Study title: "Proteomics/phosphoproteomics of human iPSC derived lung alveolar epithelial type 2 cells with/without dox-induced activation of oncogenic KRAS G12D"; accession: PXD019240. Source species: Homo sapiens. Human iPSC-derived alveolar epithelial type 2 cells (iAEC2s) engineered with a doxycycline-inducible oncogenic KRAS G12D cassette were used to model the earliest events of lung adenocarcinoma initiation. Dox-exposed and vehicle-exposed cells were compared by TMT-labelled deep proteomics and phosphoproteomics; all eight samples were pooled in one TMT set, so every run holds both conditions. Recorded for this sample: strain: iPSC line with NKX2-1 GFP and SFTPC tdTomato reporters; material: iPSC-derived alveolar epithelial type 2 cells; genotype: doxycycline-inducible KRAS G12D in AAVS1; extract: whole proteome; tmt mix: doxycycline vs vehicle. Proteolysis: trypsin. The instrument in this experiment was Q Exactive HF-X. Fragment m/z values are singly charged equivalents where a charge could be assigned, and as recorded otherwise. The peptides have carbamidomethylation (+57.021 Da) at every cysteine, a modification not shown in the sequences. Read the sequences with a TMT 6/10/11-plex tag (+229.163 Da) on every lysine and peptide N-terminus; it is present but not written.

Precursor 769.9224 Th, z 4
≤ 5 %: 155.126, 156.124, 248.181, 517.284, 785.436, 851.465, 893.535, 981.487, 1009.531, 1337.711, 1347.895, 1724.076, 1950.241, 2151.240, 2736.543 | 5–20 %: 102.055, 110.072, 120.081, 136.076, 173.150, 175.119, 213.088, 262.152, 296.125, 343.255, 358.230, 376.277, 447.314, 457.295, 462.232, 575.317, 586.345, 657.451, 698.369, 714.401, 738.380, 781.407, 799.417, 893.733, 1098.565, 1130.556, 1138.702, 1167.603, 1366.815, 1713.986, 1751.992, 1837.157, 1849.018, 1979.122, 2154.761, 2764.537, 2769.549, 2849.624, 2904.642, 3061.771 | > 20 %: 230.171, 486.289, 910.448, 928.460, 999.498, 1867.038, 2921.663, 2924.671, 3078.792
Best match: QQPDTEAVLNGKGLGTGTLYIAESR, probability 99%
PTMs: only the fixed ones; Elemental formula: C128[13C]8H224N34[15N]2O44; Theoretical neutral mass: 3075.6606 Da; Mass error: -0.0 ppm; Intensity explained: 47%; Source protein: Methylosome subunit pICln (CLNS1A, P54105); Residues: 19-43; Precursor neutral mass: 3075.660 Da; Order not fixed by the main ion series: P3-D4, L9-N10, G11-K12, G13-L14, G15-T16, G17-T18, A22-E23
Peak identities: immonium E = 102.055; immonium Y = 136.076; y1 = 175.119; cleaved tag = 230.171; y2 = 262.152; b1 = 358.230; y4 = 462.232; b2 = 486.289; y5 = 575.317; b4 = 698.369; y6 = 738.380; b5-H2O = 781.407; b5 = 799.417; y7 = 851.465; b6-H2O = 910.448; b6 = 928.460; b7-H2O = 981.487; b7 = 999.498; y9 = 1009.531; b8 = 1098.565; y11 = 1167.603; y13 = 1337.711; y15 = 1751.992; y16-NH3 = 1849.018; y17 = 1979.122